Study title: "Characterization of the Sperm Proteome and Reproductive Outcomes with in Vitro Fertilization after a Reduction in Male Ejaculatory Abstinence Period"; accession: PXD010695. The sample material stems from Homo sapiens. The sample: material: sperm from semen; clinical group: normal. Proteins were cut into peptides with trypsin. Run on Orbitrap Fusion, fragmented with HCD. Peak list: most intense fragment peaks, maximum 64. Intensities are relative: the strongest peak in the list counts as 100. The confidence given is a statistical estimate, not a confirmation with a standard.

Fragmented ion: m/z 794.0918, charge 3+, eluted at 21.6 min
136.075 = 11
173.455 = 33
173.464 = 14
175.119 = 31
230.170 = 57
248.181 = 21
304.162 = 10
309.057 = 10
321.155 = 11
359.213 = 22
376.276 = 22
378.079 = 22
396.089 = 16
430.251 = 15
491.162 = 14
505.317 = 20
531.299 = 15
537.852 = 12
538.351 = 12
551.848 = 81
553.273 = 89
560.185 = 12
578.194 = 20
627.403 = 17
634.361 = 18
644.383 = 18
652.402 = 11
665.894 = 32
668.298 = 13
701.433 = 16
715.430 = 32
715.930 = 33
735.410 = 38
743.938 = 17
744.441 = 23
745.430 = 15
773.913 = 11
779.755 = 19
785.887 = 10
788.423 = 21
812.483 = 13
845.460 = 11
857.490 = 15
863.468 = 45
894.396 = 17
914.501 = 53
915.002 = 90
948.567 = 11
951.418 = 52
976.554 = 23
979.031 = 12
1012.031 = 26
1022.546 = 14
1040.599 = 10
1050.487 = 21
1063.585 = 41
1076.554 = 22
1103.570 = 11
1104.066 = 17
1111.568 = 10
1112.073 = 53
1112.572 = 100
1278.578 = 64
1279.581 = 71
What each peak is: 175.119 (y(1)) | 553.273 (y(5)) | 668.298 (y(6)) | 894.396 (y(8)) | 951.418 (y(9)) | 1050.487 (y(10)) | 1278.578 (y(12)) | 359.213 (b(1)) | 430.251 (b(2)) | 531.299 (b(3)) | 644.383 (b(4)) | 745.430 (b(5)) | 551.848 (b(6)++) | 665.894 (b(8)++) | 715.430 (b(9)++) | 743.938 (b(10)++) | 914.501 (b(13)++) | 1103.570 (b(17)++) | 321.155 (y(2)-NH3) | 788.423 (prec-NH3+++) | 136.075 (immonium Y) | 230.170 (tag ion) | 715.930 (b(9)++ 13C) | 744.441 (b(10)++ 13C) | 915.002 (b(13)++ 13C) | 1104.066 (b(17)++ 13C) | 1279.581 (y(12) 13C)
Sequence: [+229.1629]-EATLTK[+229.1629]PMVGPEDAGSYR
Confidence in the match: firm
PTMs: a TMT 6/10/11-plex tag on the N-terminus and a TMT 6/10/11-plex tag on K6
Chemical formula: C98[13C]8H172N24[15N]2O33S
Theoretical neutral mass: 2379.2510 Da
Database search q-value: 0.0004
Source protein: Izumo sperm-egg fusion protein 1 (IZUMO1, Q8IYV9)
Organism: Homo sapiens
Observed mass: 2379.254 Da
Residues the ladder does not order: P7-M8, P11-E12, A14-Y17